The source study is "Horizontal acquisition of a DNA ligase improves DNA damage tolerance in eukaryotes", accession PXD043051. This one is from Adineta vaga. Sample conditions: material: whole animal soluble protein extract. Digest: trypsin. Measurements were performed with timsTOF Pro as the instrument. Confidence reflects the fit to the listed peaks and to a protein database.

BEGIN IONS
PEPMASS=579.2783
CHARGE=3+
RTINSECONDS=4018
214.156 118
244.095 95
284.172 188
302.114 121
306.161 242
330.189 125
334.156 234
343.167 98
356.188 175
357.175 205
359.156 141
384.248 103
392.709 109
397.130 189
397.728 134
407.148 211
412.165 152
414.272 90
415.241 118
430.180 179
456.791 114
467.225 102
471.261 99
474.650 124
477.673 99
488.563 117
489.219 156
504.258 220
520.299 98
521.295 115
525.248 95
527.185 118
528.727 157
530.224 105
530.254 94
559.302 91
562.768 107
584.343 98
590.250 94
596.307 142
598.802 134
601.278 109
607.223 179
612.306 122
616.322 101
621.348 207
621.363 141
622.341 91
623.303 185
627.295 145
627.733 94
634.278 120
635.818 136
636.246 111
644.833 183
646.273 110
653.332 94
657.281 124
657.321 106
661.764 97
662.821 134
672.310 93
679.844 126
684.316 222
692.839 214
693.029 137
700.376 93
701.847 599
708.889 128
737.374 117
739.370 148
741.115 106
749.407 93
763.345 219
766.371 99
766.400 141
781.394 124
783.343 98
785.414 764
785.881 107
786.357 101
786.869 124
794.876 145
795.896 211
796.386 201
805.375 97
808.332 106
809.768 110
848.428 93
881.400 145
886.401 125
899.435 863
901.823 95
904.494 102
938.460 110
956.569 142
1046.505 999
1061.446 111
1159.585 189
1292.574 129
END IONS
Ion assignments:
y_2 +HK	284.172
y_4 +HV	520.299
y_5 +T	621.348
y_6++ +Y	392.709
y_7 +D	899.435
y_8 +F	1046.505
y_9 +I	1159.585
y_11++ +DQ	701.847
y_12++ +W	794.876
y_12+++	530.254
b_2 +FW	334.156
y_6-H2O	766.400
y_10-NH3++	635.818
y_11-H2O++	692.839
y_12-H2O++	785.881
b_5-H2O	672.310
b_12-H2O++	786.357
a_2	306.161
internal DQI	357.175
Possible peptides:
#1 FWDQIFDYTHVHK	0.99
Modified residues: none; Molecular formula: C84H110N20O21; Theoretical neutral mass: 1734.8154 Da; Precursor error: -1.4 ppm; Intensity explained: 31%; Backbone bonds with an ion: 9 of 12; Order taken from the database: D3-Q4, H10-V11, H12-K13